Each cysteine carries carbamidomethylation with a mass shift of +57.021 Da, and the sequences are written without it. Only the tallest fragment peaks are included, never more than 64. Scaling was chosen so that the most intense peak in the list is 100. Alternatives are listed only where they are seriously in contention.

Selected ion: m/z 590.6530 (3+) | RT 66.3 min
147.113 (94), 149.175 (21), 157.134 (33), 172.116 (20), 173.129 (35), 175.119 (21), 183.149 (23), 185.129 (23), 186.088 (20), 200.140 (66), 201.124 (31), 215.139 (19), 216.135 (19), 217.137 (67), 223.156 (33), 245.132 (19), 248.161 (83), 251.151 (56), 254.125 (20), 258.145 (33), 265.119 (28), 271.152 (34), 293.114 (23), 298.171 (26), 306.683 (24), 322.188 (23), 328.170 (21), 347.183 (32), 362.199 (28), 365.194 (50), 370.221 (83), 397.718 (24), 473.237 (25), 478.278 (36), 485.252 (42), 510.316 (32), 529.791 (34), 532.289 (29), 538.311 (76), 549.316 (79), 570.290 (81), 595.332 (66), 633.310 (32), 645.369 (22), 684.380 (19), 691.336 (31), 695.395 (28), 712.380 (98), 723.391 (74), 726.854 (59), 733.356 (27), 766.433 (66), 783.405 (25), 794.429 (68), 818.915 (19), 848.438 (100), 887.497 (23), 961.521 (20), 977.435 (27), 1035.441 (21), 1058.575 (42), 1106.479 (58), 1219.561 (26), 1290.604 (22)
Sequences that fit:
1) NIHLAYPISKEEVEK (0.99)
Chemical formula: C80H128N20O25
Calculated mass: 1768.9359 Da
Intensity explained: 33%
Cleavages seen: 8 of 14
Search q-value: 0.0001
Protein match: Heat-inducible transcription repressor HrcA (hrcA, Q8RH08)
Organism: Fusobacterium nucleatum
Residues the ladder does not order: N1-H3, S9-K10, E11-E14
Ion assignments: 147.113 [y1] | 200.140 [a2] | 258.145 [y2-H2O] | 322.188 [int. HLA] | 347.183 [b3-H2O] | 365.194 [b3] | 478.278 [b4] | 485.252 [int. HLAY] | 529.791 [y9(2+)] | 532.289 [b5-NH3] | 549.316 [b5] | 633.310 [y5] | 684.380 [a6] | 712.380 [b6] | 848.438 [y7] | 961.521 [y8] | 1058.575 [y9]

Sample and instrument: Source species: Fusobacterium nucleatum subsp. nucleatum ATCC 23726. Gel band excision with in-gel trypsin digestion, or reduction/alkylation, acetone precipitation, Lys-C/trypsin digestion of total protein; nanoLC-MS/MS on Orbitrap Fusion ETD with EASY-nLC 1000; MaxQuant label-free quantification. Conditions of this sample: strain: ATCC 23726; material: cells; genome: NZ_CP028109.1. The proteins had been digested by trypsin. Precursors were fragmented using HCD; instrument: Orbitrap Fusion.